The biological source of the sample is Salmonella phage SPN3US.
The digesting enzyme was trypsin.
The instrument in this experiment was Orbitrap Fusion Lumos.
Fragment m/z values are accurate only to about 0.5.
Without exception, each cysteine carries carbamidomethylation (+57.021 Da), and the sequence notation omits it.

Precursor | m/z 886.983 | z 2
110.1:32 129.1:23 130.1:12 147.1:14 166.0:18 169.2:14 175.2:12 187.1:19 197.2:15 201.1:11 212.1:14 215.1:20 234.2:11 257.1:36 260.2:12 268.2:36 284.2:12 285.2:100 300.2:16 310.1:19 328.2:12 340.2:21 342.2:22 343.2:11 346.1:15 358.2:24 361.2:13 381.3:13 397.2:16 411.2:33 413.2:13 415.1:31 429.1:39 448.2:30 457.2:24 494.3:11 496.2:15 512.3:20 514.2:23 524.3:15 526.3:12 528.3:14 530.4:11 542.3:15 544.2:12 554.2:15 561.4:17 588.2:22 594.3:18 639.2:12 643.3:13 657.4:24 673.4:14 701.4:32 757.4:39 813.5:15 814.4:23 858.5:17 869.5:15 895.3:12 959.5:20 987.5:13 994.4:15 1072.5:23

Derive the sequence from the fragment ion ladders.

The precursor at m/z 886.983, charge 2+, has a neutral mass of 1771.951 Da.

y ladder from the C-terminus, baseline water + proton = 19.018:
y1 147.1: +128.1 = K/Q
y2 260.2: +113.1 = L/I
y3 361.2: +101.0 = T
y4 448.2: +87.0 = S
y5 561.4: +113.2 = L/I
y7 757.4: +196.0 = a mass that would fit P + V
y8 858.5: +101.1 = T
y9 959.5: +101.0 = T
y10 1072.5: +113.0 = L/I
Remainder from the last y ion to MH+: 700.5 = a gap, left open

Beginning at a proton (1.007), read the b ions from the N-terminus:
b2 285.2: +284.2 = a mass that would fit F + H, or H + M(+15.99), or K/Q + R
b3 342.2: +57.0 = G
b4 457.2: +115.0 = D
b5 588.2: +131.0 = M
b6 701.4: +113.2 = L/I
b7 814.4: +113.0 = L/I

What the steps support is <284.2>GDMLLTT<196.0>LSTL(K/Q); they leave the rest open. Each L may be isoleucine.

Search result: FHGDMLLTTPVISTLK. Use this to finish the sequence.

FH accounts for the 284.2 gap (calc. 284.127).
PV accounts for the 196.0 gap (calc. 196.121).
The peptide's calculated mass is 1771.954 Da.

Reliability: 99%
Peaks accounted for:
285.2,b2
429.1,a4
757.4,y7
257.1,a2
110.1,imm. H
701.4,b6
448.2,y4
457.2,b4
129.1,y1-18
1072.5,y10
814.4,b7
588.2,b5
342.2,b3
959.5,y9
858.5,y8
561.4,y5
813.5,y15^2
673.4,a6
147.1,y1
361.2,y3
260.2,y2